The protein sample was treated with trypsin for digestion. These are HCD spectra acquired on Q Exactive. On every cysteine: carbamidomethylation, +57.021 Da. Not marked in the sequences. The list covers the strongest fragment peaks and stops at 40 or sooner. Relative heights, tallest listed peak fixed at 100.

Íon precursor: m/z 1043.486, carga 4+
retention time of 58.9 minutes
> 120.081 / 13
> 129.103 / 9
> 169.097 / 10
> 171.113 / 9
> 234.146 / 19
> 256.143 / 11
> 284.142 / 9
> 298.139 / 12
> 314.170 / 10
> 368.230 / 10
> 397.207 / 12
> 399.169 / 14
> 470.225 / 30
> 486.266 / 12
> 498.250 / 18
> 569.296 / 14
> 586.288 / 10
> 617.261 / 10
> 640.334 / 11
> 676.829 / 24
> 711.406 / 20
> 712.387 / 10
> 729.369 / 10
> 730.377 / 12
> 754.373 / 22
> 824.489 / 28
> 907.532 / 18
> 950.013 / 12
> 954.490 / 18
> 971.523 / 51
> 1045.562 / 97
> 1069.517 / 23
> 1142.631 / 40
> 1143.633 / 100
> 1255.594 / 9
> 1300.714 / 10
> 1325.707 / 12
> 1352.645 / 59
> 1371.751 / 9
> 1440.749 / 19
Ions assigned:
234.146: y2+
397.207: y3+
498.250: y4+
569.296: y5+
640.334: y6+
754.373: y7+
954.490: y9+
1069.517: y10+
1255.594: y11+
1352.645: y12+
676.829: y12++
711.406: b7+
824.489: b8+
971.523: b9+
486.266: b9++
1325.707: b13+
1440.749: b14+
129.103: y1-H2O+
169.097: b2-NH3+
368.230: b4-H2O+
256.143: int PW-CO
284.142: int PW
298.139: int PAE
399.169: int PWD
470.225: int PTGVD
586.288: int PDILM[Oxidation]
120.081: imm F
First choice: KGVTPDILM[Oxidation]PTGVDPAETGEAFEDNAM[Oxidation]PWDSINAATYSK
Estimated confidence: 0.90
Mods: oxidation on M9 and oxidation on M27
Chemical formula: C181H276N44O65S2
Intensity explained: 59%
Backbone bonds with an ion: 15 of 38
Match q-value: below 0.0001
Neutral mass: 4169.915 Da
Order not shown by the fragments: K1-I7, P10-V13, P15-M27, S31-I32, S38-K39